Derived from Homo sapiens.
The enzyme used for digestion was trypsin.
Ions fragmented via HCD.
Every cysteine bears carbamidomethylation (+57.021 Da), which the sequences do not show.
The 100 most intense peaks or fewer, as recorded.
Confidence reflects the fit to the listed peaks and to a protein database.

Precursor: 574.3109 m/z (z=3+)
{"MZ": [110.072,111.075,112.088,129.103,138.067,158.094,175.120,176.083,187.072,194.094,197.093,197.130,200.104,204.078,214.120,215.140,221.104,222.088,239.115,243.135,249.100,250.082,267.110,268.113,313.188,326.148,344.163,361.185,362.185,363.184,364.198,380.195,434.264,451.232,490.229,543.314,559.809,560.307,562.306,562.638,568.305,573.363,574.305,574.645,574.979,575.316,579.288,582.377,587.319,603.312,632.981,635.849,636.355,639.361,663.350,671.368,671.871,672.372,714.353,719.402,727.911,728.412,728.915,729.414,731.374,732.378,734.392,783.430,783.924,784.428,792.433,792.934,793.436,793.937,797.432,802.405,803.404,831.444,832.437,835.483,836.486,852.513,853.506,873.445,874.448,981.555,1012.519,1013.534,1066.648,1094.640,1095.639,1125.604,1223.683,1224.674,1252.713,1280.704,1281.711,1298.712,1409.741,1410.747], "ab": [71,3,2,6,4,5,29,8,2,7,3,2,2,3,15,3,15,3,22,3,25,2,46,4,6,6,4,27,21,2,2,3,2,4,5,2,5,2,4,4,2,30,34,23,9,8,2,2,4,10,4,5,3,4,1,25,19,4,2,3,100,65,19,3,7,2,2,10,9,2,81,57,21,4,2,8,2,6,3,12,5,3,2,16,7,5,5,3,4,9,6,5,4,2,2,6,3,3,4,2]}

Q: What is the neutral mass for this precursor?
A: 1719.911 Da, obtained as 3 × (m/z − 1.00728).

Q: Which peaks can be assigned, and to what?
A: 175.120 is y1 +R | 361.185 is y3 +GE | 490.229 is y4 +E | 603.312 is y5 +L | 731.374 is y6 +Q | 802.405 is y7 +A | 873.445 is y8 +A | 635.849 is y11++ +QLR | 671.368 is y12++ +A | 727.911 is y13++ +L | 792.433 is y14++ +E | 267.110 is b2 +HE | 380.195 is b3 +L | 451.232 is b4 +A | 579.288 is b5 +Q | 559.809 is b10++ | 158.094 is y1-NH3 | 1012.519 is y9-NH3 | 1125.604 is y10-NH3 | 719.402 is y13-NH3++ | 783.430 is y14-H2O++ | 249.100 is b2-H2O | 831.444 is b7-NH3 | 239.115 is a2 | 568.305 is parent-H2O+++ | 187.072 is int. EG | 200.104 is int. AQ | 215.140 is int. EL-CO | 243.135 is int. EL | 313.188 is int. LAQ | 110.072 is Imm-H | 112.088 is Imm-R-NH3 | 111.075 is Imm-H isotope | 268.113 is b2 isotope | 560.307 is b10++ isotope | 636.355 is y11++ isotope | 671.871 is y12++ isotope | 672.372 is y12++ 2nd isotope | 728.412 is y13++ isotope | 728.915 is y13++ 2nd isotope | 729.414 is y13++ 3rd isotope | 732.378 is y6 isotope | 792.934 is y14++ isotope | 793.436 is y14++ 2nd isotope | 793.937 is y14++ 3rd isotope | 803.404 is y7 isotope | 874.448 is y8 isotope

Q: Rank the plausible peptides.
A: HELAQLRAAQLEGER (confidence 99%)

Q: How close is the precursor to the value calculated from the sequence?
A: The calculated m/z equals 574.3078; accordingly, the error equals +5.4 ppm.